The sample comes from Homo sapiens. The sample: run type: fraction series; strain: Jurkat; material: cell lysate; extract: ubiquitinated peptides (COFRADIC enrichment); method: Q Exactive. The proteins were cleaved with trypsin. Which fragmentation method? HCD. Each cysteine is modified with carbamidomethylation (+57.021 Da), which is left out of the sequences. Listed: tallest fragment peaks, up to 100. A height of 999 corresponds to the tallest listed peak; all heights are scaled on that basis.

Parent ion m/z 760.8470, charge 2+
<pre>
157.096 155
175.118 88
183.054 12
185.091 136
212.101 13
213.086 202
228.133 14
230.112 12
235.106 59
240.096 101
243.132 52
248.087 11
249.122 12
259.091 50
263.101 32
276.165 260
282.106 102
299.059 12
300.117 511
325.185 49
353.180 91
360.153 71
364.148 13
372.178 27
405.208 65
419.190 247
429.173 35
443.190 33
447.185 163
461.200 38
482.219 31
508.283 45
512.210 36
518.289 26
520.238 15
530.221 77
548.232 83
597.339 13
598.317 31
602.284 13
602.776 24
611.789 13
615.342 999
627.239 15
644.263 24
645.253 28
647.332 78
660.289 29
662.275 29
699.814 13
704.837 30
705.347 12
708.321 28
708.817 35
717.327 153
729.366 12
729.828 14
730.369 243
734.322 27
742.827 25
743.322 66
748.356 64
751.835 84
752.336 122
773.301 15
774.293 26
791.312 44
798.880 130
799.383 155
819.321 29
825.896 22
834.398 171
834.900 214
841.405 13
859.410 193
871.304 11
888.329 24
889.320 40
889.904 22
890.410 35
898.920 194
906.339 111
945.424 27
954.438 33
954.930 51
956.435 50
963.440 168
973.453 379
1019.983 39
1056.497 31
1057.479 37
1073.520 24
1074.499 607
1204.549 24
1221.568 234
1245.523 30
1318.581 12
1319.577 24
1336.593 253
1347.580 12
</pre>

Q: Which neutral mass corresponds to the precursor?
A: That works out to 1519.679 Da: (m/z − 1.00728) × 2.

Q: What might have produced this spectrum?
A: SPDFTNEN(+0.98)PLETR [firm]

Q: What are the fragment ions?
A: y5 = 615.34, y9 = 1074.50, b3 = 300.12, y8 = 973.45, y2 = 276.17, y11 = 1336.59, a4 = 419.19, y6 = 730.37, y10 = 1221.57, internal PD = 213.09, y7 = 859.41, b4 = 447.19, a2 = 157.10, y12^2+ = 717.33, b2 = 185.09, prec-NH3^2+ = 752.34, b8 = 906.34, b3-H2O = 282.11, y1 = 175.12, prec-H2O^2+ = 751.84, b5 = 548.23, b5-H2O = 530.22, internal PDF = 360.15, y3 = 405.21, internal DF-CO = 235.11, internal LE = 243.13, y8-NH3 = 956.44, b7 = 791.31, b8-NH3 = 889.32, internal PDFT = 461.20, y9-NH3 = 1057.48, b4-H2O = 429.17, y12-NH3^2+ = 708.82, internal DF = 263.10, y5-NH3 = 598.32, y9-H2O = 1056.50, b11 = 1245.52, y11-NH3^2+ = 660.29, b6 = 662.28, b6-NH3 = 645.25, y12-H2O^2+ = 708.32, y4 = 518.29, b7-NH3 = 774.29, y10-NH3^2+ = 602.78, b6-H2O = 644.26, b8-H2O = 888.33, y11-NH3 = 1319.58, y10-NH3 = 1204.55, a5 = 520.24, b7-H2O = 773.30, internal DFT = 364.15, y7-H2O = 841.41, y10-H2O^2+ = 602.28, y11-H2O = 1318.58, internal FT = 249.12

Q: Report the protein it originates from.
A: Sodium/potassium-transporting ATPase subunit alpha-1 (ATP1A1, P05023), residues 228 to 240.

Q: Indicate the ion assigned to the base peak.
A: m/z 615.342 is assigned as y5, that is, the last 5 residues (PLETR), charge 1+.

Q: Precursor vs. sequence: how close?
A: Theoretical m/z 760.8468; mass error +0.2 ppm.

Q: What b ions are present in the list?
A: b2, b3, b4, b5, b6, b7, b8 and b11.